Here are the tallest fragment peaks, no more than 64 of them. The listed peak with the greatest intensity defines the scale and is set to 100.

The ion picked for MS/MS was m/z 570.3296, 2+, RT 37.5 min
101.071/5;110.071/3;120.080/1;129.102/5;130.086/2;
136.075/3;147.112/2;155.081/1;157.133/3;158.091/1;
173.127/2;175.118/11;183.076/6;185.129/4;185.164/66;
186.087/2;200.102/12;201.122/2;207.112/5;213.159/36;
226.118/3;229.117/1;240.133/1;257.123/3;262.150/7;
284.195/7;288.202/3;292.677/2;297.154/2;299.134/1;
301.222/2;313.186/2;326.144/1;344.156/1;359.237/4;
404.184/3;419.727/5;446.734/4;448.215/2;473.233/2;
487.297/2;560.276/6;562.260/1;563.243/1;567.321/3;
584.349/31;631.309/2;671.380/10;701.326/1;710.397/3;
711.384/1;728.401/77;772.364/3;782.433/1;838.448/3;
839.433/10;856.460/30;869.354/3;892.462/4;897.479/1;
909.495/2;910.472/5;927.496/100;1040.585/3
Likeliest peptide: VIAQGSPQALR
Confidence: confident, 99%
Lower-ranked matches: n/a
Mods: none
Chemical formula: C49H86N16O15
Calculated mass: 1138.6459 Da
Intensity explained: 84%
Bonds covered: 10 of 10
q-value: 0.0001
Source protein: Intermembrane phospholipid transport system ATP-binding protein MlaF (VC_2520, Q9KP56)
Position in protein: 221-231
Order not fixed by the main ion series: none
Peak annotations:
101.071/5 (imm Q);110.071/3 (?);120.080/1 (?);129.102/5 (?);130.086/2 (?);
136.075/3 (?);147.112/2 (?);155.081/1 (?);157.133/3 (internal IA-CO);158.091/1 (y1-NH3);
173.127/2 (?);175.118/11 (y1);183.076/6 (?);185.129/4 (internal IA);185.164/66 (a2);
186.087/2 (internal QG);200.102/12 (internal AQ);201.122/2 (?);207.112/5 (?);213.159/36 (b2);
226.118/3 (internal PQ);229.117/1 (?);240.133/1 (?);257.123/3 (internal AQG);262.150/7 (?);
284.195/7 (b3);288.202/3 (y2);292.677/2 (y5++);297.154/2 (internal PQA);299.134/1 (?);
301.222/2 (?);313.186/2 (internal IAQ);326.144/1 (?);344.156/1 (internal AQGS);359.237/4 (y3);
404.184/3 (?);419.727/5 (y8-H2O++);446.734/4 (?);448.215/2 (?);473.233/2 (?);
487.297/2 (y4);560.276/6 (?);562.260/1 (?);563.243/1 (?);567.321/3 (y5-NH3);
584.349/31 (y5);631.309/2 (?);671.380/10 (y6);701.326/1 (?);710.397/3 (y7-H2O);
711.384/1 (?);728.401/77 (y7);772.364/3 (?);782.433/1 (?);838.448/3 (y8-H2O);
839.433/10 (y8-NH3);856.460/30 (y8);869.354/3 (?);892.462/4 (?);897.479/1 (?);
909.495/2 (?);910.472/5 (y9-NH3);927.496/100 (y9);1040.585/3 (y10)

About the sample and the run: Taxon: Vibrio cholerae O1 biovar El Tor str. N16961. Anti-FLAG co-immunoprecipitation from mid-log LB cultures; SP3 cleanup, reduction, alkylation, trypsin digestion; nanoLC on Acclaim PepMap C18 (50 cm) coupled to Q Exactive Plus; Proteome Discoverer SequestHT search. The sample: material: cell lysate immunoprecipitate; genotype: wild type with SPA-tagged vcdP over-expression plasmid; treatment: anti-FLAG pull-down; medium: LB; time: mid-log phase. Digestion protease: trypsin. The instrument in this experiment was Q Exactive Plus; ions were fragmented by HCD.